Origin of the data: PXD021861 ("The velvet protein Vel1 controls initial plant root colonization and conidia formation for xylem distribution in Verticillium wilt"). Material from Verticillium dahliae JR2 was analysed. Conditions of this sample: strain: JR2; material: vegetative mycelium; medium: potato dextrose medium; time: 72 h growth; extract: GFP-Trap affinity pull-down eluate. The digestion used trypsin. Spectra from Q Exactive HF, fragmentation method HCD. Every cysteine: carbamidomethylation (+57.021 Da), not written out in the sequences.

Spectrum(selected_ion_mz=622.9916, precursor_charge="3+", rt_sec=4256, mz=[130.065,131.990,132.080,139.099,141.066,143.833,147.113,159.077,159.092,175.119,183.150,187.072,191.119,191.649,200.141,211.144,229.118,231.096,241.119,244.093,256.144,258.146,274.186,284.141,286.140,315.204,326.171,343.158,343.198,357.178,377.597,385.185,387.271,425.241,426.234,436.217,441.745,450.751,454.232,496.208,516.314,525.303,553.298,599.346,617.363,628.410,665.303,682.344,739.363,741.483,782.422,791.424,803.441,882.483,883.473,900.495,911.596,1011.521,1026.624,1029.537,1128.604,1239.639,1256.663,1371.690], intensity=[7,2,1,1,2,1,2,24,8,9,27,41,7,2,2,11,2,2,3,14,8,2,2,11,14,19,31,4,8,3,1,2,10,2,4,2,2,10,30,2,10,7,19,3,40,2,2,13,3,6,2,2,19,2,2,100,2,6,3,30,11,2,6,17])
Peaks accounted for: 175.119: y(1), 274.186: y(2), 387.271: y(3), 516.314: y(4), 617.363: y(5), 803.441: y(6), 900.495: y(7), 450.751: y(7)++, 1029.537: y(8), 1128.604: y(9), 1256.663: y(10), 1371.690: y(11), 791.424: y(13)++, 187.072: b(2), 286.140: b(3), 739.363: b(7), 599.346: y(5)-H2O, 882.483: y(7)-H2O, 883.473: y(7)-NH3, 441.745: y(7)-H2O++, 1011.521: y(8)-H2O, 1239.639: y(10)-NH3, 159.077: a(2), 258.146: a(3), 183.150: int(PI-CO), 211.144: int(PI), 229.118: int(ID), 231.096: int(TE), 244.093: int(DQ), 256.144: int(PW-CO), 284.141: int(PW), 326.171: int(PID), 357.178: int(IDQ), 385.185: int(PWT), 425.241: int(VPID), 454.232: int(PIDQ), 553.298: int(PIDQV), 682.344: int(PIDQVE), 159.092: imm W
Matches:
1. DAVPIDQVEPWTEIVR, 0.99
Chemical formula: C84H131N21O27
Error: +0.3 ppm
Matched intensity: 85%
Order not shown by the fragments: D1-A2, P4-I5